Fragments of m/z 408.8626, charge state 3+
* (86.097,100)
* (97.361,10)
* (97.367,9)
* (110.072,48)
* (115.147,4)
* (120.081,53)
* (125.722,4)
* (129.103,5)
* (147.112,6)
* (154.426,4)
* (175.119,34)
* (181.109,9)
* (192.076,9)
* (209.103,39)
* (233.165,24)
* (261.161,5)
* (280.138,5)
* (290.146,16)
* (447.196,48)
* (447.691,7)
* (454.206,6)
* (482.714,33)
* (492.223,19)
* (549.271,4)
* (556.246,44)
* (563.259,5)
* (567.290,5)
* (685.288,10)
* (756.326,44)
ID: LFAHAEHEDR
Reliability: 0.99
Precursor error: -1.9 ppm
Backbone bonds with an ion: 7 of 9
Source protein: ABC transporter related protein (Pden_2576, A1B569)
Location: 235-244
Species: Paracoccus denitrificans
Residues whose order the peaks leave open: L1-F2, H7-E8
Interpreted peaks:
86.097 → imm. L/I
110.072 → imm. H
120.081 → imm. F
175.119 → y1
181.109 → int(AH-CO)
209.103 → int(AH)
233.165 → a2
261.161 → b2
280.138 → int(AHA)
290.146 → y2
447.196 → y7++
482.714 → y8++
556.246 → y4
685.288 → y5
756.326 → y6

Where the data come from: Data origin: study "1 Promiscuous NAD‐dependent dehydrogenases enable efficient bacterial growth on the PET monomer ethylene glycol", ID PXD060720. Sample source (organism): Paracoccus denitrificans SD1. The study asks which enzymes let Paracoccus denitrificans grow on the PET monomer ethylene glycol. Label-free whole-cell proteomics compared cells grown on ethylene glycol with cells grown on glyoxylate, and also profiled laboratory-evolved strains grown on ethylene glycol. Experimental condition: material: cells. Protease: trypsin. Instrument used: Orbitrap Exploris 480. Fragmentation used: HCD.